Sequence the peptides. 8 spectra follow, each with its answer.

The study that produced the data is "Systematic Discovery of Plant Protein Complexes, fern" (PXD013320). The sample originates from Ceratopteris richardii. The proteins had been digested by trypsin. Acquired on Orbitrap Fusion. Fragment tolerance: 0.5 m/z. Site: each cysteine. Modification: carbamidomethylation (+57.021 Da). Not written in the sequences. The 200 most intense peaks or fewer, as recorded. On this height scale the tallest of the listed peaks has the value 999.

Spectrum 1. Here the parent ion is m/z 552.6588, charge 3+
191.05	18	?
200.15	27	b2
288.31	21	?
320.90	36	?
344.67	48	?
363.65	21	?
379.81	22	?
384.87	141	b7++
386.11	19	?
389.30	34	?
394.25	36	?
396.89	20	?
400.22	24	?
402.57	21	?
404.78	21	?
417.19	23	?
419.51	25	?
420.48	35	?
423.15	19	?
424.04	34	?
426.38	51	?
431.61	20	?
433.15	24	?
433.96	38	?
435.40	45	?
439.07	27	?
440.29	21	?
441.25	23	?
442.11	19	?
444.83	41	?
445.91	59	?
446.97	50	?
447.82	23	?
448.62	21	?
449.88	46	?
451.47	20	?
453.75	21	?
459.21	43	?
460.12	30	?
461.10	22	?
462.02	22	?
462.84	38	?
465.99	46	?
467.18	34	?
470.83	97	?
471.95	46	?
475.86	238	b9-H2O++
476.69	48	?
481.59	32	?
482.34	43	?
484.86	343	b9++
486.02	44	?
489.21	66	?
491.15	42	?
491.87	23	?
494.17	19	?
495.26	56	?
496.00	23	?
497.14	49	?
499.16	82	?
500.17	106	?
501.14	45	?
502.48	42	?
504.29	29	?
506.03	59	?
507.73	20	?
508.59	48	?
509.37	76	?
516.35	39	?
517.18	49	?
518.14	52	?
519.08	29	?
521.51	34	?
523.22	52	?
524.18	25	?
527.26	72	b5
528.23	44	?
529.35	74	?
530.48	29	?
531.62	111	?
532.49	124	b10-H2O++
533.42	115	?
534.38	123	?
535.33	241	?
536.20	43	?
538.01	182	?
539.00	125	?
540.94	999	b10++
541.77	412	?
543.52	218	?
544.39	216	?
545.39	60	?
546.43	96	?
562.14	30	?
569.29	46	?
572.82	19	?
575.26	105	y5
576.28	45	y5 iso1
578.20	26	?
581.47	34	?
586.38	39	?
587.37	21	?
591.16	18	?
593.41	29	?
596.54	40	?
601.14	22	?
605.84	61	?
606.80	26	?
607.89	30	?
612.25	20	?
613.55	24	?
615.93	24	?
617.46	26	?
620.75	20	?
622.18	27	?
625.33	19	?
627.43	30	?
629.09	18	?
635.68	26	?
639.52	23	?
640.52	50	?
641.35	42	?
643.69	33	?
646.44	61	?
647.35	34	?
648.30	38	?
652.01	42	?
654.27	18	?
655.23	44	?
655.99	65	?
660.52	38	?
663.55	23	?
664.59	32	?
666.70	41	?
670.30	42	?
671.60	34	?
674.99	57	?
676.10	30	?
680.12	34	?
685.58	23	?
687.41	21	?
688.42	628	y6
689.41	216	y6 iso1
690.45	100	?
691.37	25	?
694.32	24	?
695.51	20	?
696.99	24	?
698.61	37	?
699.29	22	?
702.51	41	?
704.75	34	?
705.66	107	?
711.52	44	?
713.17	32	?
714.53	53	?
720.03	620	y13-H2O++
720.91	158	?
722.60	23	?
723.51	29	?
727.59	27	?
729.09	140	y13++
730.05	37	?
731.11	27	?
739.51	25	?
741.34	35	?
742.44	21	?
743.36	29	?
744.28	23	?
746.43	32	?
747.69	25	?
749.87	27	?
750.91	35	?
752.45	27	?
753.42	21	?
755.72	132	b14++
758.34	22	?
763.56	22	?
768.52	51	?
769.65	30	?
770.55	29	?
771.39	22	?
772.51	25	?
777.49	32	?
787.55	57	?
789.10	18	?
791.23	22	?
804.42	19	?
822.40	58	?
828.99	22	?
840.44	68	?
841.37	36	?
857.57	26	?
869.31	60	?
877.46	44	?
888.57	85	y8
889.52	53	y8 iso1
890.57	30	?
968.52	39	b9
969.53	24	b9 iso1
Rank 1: AKPETIQTVIEVVTK (prob. 99%)
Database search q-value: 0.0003

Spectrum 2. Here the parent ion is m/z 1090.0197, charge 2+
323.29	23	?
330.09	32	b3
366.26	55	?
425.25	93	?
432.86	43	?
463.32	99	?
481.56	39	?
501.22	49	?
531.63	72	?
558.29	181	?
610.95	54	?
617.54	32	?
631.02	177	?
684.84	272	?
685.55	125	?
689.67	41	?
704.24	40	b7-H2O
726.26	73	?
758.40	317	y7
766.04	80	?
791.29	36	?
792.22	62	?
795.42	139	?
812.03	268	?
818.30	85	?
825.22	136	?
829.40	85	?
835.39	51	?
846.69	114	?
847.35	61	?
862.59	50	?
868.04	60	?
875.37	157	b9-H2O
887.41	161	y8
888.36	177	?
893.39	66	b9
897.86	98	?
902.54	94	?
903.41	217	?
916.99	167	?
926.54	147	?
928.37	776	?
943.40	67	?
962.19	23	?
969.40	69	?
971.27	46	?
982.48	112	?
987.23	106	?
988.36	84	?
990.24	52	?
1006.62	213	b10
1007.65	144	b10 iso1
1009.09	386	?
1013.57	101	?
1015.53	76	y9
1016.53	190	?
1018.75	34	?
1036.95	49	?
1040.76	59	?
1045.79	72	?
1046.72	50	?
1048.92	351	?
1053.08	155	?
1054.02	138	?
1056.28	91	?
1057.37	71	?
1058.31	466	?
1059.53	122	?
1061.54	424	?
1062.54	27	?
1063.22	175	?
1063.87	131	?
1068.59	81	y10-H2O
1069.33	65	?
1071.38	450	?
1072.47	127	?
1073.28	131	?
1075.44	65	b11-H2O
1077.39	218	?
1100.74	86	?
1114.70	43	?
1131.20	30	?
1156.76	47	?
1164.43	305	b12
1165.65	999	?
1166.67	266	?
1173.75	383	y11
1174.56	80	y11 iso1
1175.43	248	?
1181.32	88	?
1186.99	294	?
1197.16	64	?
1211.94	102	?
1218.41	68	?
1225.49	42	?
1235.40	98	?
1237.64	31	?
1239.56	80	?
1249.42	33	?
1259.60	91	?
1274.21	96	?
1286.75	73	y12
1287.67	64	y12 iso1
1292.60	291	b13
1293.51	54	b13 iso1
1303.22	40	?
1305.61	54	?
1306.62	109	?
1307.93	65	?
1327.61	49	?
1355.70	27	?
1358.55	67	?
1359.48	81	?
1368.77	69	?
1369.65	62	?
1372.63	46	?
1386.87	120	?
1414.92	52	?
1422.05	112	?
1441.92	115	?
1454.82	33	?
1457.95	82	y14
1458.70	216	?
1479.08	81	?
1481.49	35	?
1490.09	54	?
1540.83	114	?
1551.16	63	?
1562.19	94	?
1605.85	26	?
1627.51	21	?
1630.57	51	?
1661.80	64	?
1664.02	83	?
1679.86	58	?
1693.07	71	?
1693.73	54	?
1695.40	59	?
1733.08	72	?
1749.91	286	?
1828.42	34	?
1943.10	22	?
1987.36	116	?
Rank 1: TDITSGM(ox)GNISAQEGAENIVR (prob. 99%)
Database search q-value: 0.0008

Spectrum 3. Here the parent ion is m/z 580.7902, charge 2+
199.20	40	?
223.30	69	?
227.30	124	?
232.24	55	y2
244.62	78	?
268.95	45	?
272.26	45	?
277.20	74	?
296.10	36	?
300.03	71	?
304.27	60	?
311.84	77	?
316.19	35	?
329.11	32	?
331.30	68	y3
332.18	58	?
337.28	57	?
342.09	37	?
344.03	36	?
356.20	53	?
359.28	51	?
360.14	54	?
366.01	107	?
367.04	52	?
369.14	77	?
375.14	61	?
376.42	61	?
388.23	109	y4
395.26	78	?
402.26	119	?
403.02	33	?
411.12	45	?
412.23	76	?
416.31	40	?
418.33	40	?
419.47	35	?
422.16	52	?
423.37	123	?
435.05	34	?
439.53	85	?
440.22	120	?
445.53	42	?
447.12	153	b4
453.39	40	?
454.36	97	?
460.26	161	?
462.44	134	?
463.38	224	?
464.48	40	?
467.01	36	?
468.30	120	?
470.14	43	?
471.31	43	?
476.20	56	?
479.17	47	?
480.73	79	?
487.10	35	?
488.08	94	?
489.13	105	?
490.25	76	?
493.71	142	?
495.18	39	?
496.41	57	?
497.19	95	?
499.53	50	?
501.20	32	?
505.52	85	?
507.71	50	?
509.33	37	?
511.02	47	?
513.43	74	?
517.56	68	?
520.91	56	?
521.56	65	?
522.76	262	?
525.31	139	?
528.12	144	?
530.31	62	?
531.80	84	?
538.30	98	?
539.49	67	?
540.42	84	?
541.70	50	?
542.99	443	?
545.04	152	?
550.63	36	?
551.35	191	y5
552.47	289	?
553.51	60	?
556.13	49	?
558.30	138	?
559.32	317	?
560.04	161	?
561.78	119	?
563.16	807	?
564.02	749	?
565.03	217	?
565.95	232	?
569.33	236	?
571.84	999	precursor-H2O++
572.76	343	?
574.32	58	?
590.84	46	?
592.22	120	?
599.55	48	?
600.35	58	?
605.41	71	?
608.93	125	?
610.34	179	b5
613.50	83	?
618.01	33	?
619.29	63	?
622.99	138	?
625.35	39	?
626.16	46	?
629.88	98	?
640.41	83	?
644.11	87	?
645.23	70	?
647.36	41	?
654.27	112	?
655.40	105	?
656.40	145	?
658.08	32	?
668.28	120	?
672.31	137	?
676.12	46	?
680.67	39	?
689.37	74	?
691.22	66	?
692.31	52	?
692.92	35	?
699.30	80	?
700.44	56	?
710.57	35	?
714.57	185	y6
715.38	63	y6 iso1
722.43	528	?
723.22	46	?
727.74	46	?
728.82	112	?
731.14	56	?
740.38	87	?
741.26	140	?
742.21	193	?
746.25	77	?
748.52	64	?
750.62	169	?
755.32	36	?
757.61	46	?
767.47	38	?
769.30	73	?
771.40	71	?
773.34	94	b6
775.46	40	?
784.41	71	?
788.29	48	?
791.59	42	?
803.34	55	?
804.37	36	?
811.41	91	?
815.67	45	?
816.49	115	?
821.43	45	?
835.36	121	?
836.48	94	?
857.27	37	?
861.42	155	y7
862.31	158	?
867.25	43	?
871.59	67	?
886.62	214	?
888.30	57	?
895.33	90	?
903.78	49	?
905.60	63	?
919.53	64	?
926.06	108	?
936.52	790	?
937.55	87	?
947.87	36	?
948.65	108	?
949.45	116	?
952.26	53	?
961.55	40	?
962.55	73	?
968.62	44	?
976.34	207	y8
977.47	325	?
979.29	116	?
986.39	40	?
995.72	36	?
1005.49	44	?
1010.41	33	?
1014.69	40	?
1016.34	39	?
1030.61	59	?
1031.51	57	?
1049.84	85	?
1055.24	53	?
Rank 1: ALDFYYGVGR (prob. 90%)
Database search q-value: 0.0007 | Source protein: Thioredoxin domain-containing protein (KP509_13G051600, A0A8T2TIS7) | Residues: 180-189 | Species: Ceratopteris richardii

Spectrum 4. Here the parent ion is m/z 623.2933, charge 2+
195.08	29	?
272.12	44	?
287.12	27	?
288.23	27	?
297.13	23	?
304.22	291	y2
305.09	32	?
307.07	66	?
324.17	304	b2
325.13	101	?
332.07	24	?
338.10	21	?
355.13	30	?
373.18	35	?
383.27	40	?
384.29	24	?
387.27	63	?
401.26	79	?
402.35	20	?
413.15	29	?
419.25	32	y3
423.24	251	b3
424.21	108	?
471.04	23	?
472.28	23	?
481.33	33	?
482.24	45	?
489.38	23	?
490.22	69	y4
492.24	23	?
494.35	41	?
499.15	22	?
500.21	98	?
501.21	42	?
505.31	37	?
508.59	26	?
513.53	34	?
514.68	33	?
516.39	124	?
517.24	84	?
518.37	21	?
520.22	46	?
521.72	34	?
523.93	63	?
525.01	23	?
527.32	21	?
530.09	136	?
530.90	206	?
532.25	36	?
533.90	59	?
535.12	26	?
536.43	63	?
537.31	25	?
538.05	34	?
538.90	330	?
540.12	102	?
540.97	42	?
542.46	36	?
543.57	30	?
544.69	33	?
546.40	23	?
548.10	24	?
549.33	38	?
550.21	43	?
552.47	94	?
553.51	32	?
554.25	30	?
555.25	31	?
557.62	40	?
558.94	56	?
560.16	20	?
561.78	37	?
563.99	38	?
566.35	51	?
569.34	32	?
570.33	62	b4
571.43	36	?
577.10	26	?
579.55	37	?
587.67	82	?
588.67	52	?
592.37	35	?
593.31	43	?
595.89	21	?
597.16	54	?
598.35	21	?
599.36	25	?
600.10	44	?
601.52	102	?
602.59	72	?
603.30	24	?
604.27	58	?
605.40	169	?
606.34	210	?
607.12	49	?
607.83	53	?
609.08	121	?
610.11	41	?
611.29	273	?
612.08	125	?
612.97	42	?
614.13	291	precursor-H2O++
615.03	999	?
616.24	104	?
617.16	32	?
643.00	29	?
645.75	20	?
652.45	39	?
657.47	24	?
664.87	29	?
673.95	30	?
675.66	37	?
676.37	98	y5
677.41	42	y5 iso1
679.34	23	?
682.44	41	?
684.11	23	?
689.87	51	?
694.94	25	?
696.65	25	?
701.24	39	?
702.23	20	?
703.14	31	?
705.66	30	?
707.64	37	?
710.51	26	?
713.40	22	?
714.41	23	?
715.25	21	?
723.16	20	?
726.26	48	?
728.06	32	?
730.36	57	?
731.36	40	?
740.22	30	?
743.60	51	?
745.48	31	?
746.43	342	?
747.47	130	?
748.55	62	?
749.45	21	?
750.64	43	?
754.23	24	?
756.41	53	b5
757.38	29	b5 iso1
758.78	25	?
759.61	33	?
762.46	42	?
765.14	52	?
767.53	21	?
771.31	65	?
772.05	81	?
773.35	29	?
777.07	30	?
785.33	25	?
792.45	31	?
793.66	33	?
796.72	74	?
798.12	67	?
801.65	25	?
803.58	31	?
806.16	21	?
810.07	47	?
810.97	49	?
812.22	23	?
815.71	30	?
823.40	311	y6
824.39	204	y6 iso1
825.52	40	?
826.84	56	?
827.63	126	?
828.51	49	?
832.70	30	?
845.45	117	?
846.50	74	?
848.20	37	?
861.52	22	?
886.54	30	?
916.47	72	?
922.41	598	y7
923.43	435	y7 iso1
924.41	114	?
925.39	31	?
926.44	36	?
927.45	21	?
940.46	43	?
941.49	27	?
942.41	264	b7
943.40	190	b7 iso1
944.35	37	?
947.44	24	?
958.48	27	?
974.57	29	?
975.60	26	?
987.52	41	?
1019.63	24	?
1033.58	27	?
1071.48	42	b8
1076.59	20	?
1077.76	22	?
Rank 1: WHVFWADER (prob. 99%)
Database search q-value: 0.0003 | Source protein: Probable 6-phosphogluconolactonase (KP509_04G099200, A0A8T2UZW7) | Residues: 134-142 | Species: Ceratopteris richardii

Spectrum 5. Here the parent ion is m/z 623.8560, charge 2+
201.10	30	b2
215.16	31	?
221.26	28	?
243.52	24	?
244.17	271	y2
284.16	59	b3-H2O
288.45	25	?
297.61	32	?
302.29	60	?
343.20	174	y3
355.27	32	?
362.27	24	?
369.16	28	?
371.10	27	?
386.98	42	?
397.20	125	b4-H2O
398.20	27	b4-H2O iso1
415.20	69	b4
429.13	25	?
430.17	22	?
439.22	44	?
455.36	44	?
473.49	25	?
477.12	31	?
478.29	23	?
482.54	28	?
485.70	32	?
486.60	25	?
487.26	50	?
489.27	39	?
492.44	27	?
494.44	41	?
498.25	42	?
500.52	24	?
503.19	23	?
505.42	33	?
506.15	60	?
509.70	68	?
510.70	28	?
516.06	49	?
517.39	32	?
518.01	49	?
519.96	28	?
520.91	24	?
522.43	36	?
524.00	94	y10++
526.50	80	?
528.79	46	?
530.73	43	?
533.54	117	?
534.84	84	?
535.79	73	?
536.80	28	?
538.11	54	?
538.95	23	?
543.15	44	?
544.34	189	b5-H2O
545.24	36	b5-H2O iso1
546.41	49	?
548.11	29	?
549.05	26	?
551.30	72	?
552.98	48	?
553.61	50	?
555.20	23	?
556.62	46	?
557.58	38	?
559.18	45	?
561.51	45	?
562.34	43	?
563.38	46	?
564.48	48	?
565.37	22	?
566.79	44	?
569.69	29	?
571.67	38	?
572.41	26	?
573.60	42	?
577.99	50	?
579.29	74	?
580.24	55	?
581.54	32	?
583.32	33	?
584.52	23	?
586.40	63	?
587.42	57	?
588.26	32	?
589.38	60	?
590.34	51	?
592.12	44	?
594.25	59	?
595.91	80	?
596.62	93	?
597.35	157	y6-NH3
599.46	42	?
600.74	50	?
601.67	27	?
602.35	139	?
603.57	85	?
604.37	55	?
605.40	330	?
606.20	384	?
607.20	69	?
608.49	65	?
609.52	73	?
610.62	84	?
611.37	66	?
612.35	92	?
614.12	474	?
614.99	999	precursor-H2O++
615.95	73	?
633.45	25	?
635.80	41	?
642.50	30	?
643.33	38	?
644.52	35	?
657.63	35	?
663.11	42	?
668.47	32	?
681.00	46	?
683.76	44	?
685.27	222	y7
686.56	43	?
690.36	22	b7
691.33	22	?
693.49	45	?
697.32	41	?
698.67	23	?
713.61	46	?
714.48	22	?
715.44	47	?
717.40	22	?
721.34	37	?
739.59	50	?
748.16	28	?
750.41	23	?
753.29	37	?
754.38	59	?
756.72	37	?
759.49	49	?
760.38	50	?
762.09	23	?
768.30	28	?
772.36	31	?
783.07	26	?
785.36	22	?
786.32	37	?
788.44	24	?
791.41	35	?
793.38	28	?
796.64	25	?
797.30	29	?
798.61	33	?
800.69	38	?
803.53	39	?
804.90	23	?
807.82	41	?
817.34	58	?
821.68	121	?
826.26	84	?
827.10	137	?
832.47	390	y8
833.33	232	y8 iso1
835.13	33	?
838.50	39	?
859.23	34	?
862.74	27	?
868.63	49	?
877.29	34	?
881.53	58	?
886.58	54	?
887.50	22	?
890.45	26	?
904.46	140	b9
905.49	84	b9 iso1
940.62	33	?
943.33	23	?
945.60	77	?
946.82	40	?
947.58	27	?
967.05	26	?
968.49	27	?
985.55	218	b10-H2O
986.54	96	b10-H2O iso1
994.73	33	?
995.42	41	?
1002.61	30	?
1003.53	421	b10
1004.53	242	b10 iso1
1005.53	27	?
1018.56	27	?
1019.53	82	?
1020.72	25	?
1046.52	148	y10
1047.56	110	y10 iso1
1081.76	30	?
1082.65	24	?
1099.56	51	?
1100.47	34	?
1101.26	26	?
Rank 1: SITIFAGDVVPK (prob. 99%)
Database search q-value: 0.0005 | Source protein: Uncharacterized protein (KP509_26G047300, A0A8T2RKF7) | Residues: 218-229 | Species: Ceratopteris richardii

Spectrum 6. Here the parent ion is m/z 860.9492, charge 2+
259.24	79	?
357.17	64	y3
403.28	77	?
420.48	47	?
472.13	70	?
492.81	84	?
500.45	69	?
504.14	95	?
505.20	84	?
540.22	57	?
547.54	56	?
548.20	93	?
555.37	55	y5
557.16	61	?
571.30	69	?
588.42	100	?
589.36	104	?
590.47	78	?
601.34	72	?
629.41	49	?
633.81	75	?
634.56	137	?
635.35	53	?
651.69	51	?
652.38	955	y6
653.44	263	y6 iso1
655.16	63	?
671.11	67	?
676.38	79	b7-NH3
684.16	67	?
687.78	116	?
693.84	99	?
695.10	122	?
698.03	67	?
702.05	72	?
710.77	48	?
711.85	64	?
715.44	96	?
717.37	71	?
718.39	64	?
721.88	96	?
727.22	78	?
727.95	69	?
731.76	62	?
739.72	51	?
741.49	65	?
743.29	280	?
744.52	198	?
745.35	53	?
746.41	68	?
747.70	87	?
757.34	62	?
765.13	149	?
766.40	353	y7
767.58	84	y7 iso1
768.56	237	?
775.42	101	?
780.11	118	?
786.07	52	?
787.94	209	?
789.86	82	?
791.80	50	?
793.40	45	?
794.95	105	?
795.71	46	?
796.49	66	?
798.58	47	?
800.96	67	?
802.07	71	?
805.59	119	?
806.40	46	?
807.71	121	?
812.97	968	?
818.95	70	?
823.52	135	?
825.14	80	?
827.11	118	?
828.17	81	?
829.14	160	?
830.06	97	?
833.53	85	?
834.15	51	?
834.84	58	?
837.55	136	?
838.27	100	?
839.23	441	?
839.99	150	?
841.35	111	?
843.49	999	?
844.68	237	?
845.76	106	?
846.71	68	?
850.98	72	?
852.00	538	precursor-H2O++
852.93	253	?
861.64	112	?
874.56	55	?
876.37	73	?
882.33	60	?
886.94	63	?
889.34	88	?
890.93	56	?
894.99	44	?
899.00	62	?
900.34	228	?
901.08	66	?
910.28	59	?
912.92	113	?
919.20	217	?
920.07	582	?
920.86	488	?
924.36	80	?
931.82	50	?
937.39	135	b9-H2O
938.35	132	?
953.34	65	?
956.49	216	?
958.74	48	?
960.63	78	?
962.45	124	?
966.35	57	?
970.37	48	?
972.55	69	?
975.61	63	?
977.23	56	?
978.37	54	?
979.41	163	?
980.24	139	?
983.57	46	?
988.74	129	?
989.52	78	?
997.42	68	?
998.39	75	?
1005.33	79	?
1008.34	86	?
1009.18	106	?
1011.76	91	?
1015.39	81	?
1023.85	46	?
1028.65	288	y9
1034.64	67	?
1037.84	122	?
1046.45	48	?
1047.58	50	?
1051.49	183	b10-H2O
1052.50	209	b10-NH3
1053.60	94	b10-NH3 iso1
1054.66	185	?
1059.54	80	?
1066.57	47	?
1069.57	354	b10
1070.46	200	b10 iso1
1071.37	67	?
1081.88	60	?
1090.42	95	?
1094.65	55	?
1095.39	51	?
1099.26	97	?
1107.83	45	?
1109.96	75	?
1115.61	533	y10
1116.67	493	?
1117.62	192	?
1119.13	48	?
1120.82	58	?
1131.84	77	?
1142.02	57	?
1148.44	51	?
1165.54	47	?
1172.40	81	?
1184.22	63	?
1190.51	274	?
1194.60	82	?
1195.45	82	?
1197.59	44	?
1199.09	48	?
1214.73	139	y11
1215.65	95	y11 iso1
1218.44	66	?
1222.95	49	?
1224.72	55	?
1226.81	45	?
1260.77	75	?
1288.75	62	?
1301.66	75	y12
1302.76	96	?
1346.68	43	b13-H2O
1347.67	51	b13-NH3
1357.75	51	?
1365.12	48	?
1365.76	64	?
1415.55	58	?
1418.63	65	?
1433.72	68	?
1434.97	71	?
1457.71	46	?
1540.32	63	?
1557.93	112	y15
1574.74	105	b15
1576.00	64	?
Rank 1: YAANSVSYVNPPTPLK (prob. 99%)
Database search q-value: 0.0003 | Source protein: L-ascorbate oxidase (KP509_07G001300, A0A8T2UEN8) | Residues: 386-401 | Species: Ceratopteris richardii

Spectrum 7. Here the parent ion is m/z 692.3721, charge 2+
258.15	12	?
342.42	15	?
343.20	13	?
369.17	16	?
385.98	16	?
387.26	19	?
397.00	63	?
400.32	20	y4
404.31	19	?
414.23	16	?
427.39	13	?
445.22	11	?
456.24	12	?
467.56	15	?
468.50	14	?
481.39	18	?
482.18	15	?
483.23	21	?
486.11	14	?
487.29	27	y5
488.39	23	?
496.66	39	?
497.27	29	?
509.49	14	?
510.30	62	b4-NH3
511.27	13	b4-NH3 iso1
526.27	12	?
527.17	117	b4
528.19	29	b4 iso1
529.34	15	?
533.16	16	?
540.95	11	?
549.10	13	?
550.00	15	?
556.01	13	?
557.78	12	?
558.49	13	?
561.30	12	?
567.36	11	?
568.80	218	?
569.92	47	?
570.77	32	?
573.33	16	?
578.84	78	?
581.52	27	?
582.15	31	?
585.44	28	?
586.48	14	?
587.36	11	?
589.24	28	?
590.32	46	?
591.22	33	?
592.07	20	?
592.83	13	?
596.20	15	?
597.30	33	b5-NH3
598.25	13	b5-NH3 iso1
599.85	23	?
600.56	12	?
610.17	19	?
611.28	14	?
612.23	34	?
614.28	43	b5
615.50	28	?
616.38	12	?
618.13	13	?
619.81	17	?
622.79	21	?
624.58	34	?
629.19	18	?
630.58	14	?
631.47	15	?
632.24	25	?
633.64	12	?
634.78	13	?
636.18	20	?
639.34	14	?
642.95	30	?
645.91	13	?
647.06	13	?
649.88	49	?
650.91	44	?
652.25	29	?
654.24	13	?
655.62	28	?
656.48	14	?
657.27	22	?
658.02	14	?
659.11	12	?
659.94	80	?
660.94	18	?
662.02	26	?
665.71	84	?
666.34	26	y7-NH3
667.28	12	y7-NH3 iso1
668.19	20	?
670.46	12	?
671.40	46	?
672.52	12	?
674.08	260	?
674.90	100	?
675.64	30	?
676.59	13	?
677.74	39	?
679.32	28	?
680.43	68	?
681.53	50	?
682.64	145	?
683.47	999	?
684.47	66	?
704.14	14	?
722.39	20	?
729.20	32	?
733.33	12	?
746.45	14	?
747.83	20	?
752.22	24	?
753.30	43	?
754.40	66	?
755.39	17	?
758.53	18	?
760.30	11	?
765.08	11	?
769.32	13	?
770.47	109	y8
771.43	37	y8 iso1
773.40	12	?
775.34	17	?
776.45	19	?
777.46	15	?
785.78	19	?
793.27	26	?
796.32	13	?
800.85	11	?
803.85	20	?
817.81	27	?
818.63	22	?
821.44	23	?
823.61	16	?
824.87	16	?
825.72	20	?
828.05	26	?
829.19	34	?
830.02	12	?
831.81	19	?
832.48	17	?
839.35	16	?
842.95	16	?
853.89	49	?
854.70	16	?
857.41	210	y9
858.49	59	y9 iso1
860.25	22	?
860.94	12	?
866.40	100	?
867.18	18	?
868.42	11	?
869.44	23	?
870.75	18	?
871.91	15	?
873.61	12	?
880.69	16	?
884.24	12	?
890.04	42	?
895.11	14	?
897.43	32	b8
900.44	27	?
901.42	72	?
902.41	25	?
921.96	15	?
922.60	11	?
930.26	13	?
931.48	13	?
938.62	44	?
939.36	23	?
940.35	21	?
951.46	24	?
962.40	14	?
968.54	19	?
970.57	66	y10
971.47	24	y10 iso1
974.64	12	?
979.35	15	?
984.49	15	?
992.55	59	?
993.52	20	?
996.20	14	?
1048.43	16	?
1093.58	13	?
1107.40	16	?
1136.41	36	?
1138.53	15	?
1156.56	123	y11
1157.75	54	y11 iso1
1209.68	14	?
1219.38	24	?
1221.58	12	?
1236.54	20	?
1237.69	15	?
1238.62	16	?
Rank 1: QVWLSSPVSGPAR (prob. 99%)
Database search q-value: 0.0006 | Source protein: ferroxidase (KP509_13G099100, A0A8T2TNU6) | Residues: 245-257 | Species: Ceratopteris richardii

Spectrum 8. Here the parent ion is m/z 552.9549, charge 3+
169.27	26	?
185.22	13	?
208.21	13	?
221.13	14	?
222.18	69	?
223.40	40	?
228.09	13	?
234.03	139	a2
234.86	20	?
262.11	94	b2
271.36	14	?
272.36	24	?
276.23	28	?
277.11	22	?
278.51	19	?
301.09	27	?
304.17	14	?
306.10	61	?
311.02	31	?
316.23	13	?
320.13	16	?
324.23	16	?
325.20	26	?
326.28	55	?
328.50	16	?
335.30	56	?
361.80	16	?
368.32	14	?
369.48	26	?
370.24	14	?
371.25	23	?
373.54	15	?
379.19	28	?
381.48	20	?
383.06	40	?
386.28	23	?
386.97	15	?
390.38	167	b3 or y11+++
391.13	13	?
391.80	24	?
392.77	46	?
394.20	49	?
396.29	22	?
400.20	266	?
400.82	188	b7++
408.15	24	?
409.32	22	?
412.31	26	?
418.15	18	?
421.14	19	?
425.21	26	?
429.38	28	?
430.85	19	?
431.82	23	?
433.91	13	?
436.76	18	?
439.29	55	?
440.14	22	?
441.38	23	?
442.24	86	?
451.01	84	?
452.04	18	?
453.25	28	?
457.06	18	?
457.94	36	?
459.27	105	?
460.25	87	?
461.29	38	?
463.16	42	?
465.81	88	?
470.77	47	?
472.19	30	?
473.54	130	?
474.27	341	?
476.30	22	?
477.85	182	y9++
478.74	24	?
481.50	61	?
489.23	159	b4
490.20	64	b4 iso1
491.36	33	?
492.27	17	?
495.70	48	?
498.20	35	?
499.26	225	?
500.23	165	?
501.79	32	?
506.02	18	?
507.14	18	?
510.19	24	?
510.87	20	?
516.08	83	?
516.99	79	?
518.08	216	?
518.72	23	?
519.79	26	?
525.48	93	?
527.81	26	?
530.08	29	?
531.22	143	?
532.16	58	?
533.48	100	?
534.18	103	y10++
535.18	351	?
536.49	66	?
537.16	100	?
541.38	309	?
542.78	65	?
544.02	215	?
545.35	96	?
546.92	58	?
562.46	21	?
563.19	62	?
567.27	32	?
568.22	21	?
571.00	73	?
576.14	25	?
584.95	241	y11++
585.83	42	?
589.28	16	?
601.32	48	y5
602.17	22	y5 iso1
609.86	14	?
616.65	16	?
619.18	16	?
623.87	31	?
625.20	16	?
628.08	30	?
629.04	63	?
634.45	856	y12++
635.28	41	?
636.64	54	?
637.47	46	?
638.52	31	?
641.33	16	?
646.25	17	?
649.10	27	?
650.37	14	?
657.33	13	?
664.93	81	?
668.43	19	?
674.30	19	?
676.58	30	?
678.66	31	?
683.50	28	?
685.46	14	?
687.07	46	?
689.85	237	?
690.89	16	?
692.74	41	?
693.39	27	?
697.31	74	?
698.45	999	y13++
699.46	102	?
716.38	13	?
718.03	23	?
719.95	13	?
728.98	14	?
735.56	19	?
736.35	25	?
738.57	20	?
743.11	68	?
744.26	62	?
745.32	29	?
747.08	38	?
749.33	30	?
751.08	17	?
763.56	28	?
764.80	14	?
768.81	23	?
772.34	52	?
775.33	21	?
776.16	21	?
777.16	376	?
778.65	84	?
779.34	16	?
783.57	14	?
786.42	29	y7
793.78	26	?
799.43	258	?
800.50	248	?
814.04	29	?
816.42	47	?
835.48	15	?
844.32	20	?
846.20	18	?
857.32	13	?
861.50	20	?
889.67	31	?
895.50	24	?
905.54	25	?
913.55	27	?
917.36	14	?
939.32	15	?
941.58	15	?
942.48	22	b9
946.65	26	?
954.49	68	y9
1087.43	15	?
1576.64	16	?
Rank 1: NFQVTLPAANPGHYK (prob. 99%)
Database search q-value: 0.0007